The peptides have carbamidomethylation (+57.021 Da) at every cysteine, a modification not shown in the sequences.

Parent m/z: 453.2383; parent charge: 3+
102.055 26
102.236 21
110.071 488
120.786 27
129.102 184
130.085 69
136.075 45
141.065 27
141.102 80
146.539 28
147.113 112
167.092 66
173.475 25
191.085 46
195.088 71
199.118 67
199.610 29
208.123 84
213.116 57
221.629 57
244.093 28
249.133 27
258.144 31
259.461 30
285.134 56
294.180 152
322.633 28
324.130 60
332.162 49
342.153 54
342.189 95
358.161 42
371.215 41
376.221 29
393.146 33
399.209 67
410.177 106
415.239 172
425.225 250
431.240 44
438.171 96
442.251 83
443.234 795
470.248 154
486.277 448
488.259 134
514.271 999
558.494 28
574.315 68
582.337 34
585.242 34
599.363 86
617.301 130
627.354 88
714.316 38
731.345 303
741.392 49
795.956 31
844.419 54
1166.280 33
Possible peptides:
  RANTAINEGHFK (prob. 0.99)
Modifications: none; Molecular formula: C58H92N20O18; Theoretical neutral mass: 1356.6898 Da; Precursor mass error: +2.4 ppm; Explained intensity: 80%; Cleavages seen: 9 of 11; Order taken from the database: R1-N3
Annotation: 147.113 -> y1, 294.180 -> y2, 431.240 -> y3, 488.259 -> y4, 617.301 -> y5, 731.345 -> y6, 844.419 -> y7, 342.189 -> b3, 443.234 -> b4, 514.271 -> b5, 627.354 -> b6, 741.392 -> b7, 129.102 -> y1-18, 130.085 -> y1-17, 470.248 -> y4-18, 714.316 -> y6-17, 425.225 -> b4-18, 213.116 -> b4-18^2+, 415.239 -> a4, 486.277 -> a5, 599.363 -> a6, 167.092 -> internal GH-28, 195.088 -> internal GH, 244.093 -> internal NE, 285.134 -> internal HF, 324.130 -> internal EGH, 342.153 -> internal GHF, 438.171 -> internal NEGH, 102.055 -> imm. E, 110.071 -> imm. H

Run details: The digesting enzyme was trypsin. The data come from Q Exactive. Fragment m/z values are singly charged equivalents where a charge could be assigned, and as recorded otherwise.